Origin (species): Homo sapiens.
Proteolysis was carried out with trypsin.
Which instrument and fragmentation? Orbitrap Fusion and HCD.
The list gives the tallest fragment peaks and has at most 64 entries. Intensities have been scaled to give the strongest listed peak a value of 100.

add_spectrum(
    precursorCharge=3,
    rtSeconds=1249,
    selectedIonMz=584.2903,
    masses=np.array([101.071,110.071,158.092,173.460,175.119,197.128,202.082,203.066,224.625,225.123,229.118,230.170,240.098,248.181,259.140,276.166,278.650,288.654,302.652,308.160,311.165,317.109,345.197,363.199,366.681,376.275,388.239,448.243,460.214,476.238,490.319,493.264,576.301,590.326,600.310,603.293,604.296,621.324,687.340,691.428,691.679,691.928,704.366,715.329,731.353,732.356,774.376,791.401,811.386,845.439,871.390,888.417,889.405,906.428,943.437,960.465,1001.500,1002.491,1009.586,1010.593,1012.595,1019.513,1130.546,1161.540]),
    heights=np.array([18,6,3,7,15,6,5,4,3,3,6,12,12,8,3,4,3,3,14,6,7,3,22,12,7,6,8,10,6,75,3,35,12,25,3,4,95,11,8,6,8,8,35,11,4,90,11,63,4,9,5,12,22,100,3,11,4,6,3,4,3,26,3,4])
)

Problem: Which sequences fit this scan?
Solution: (tmt)-DMQQLDSNLNSTR
ID confidence: 0.99

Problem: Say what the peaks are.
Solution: 101.07 (imm. Q); 158.09 (y1-17); 175.12 (y1); 202.08 (int. SN); 203.07 (int. DS); 229.12 (int. LD); 230.17 (whole tag); 259.14 (y2-17); 276.17 (y2); 317.11 (int. DSN); 345.20 (b1); 363.20 (y3); 448.24 (a2); 460.21 (y4-17); 476.24 (b2); 576.30 (a3); 590.33 (y5); 604.30 (b3); 687.34 (y6-17); 704.37 (y6); 715.33 (b4-17); 732.36 (b4); 774.38 (y7-17); 791.40 (y7); 845.44 (b5); 888.42 (y8-18); 889.41 (y8-17); 906.43 (y8); 943.44 (b6-17); 960.47 (b6); 1001.50 (y9-18); 1002.49 (y9-17); 1019.51 (y9); 1130.55 (y10-17); 1161.54 (b8)

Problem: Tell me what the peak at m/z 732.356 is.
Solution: The signal at m/z 732.356 is annotated b4: the first 4 residues (DMQQ), charge 1+.

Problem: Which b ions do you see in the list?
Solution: b1, b2, b3, b4, b5, b6 and b8.

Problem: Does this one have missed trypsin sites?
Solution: Zero missed sites.

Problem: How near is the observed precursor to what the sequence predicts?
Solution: The m/z calculates to 584.2912, so the error is -1.6 ppm.